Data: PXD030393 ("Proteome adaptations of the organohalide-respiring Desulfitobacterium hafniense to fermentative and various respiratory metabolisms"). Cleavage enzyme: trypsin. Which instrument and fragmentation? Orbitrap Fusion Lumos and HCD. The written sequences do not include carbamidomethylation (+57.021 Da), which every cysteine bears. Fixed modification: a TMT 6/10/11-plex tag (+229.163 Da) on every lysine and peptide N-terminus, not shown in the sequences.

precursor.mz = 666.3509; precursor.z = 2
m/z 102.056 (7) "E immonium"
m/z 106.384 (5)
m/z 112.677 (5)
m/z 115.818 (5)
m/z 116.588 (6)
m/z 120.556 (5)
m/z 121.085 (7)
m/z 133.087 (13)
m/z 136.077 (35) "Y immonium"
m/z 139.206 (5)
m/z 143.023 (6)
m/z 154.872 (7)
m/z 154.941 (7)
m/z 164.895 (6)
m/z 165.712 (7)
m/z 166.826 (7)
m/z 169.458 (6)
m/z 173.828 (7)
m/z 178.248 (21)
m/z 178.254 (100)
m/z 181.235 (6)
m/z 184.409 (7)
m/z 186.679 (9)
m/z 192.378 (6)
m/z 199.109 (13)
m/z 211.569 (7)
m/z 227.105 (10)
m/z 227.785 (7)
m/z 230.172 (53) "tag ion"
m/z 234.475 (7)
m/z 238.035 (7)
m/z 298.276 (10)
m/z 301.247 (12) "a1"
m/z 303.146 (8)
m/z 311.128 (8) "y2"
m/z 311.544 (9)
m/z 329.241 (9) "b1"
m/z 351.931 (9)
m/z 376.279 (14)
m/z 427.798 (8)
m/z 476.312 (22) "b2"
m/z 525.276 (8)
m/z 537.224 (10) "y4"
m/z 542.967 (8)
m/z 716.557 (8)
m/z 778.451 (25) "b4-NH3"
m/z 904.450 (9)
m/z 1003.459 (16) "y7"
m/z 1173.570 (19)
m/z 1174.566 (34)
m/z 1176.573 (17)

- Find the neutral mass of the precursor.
  Applying (m/z − 1.00728) × 2 yields 1330.687 Da.

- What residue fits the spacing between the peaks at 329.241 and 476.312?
  Peak-to-peak difference 147.071; matches phenylalanine (F), residue mass 147.068.

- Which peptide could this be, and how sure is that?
  VFYRPEYE
Match confidence: 0.95

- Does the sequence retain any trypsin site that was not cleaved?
  No.

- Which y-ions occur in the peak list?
  y2, y4 and y7.

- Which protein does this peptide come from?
  DNA binding domain protein, excisionase family (Dhaf_2009, B8FRD1), residues 250 to 257.

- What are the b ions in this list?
  b1 and b2.